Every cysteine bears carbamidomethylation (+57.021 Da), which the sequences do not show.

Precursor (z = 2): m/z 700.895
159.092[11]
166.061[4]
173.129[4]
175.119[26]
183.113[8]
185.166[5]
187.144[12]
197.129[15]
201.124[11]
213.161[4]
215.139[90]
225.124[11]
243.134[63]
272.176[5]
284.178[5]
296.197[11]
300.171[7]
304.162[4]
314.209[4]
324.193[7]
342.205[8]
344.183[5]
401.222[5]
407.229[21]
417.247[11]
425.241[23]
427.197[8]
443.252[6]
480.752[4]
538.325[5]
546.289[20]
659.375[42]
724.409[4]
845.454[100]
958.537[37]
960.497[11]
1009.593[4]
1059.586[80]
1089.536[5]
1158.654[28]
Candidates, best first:
* ELVTLWIELER, 0.99
Molecular formula: C65H105N15O19; Theoretical neutral mass: 1399.7711 Da; Intensity explained: 86%; Cleavages seen: 9 of 10; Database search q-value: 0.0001; Neutral mass: 1399.775 Da
Fragment ions: {"845.454": "y6", "215.139": "a2", "1059.586": "y8", "243.134": "b2", "659.375": "y5", "958.537": "y7", "1158.654": "y9", "175.119": "y1", "425.241": "b4-H2O", "546.289": "y4", "225.124": "b2-H2O", "417.247": "y3", "159.092": "imm W", "201.124": "int. VT", "183.113": "int. VT-H2O", "342.205": "b3", "300.171": "int. LW", "324.193": "b3-H2O", "443.252": "b4", "538.325": "b5-H2O", "185.166": "int. LV-CO", "272.176": "int. LW-CO", "401.222": "int. TLW", "304.162": "y2", "173.129": "int. VT-CO", "314.209": "a3", "213.161": "int. LV", "724.409": "b6-H2O"}

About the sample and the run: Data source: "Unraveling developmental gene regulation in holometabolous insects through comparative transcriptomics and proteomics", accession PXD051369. Material from Bombyx mori was analysed. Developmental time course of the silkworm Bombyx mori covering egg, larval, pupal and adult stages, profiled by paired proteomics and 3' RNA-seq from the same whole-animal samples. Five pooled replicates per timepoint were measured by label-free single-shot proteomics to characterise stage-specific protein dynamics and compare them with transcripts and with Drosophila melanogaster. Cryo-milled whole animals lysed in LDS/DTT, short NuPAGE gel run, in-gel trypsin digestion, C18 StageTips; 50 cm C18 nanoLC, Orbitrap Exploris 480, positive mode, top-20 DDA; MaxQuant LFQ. The sample: material: whole animal; time: pupa, day 3 post-pupation; stage: pupa. Protein digestion was performed with trypsin. These are HCD spectra acquired on Orbitrap Exploris 480.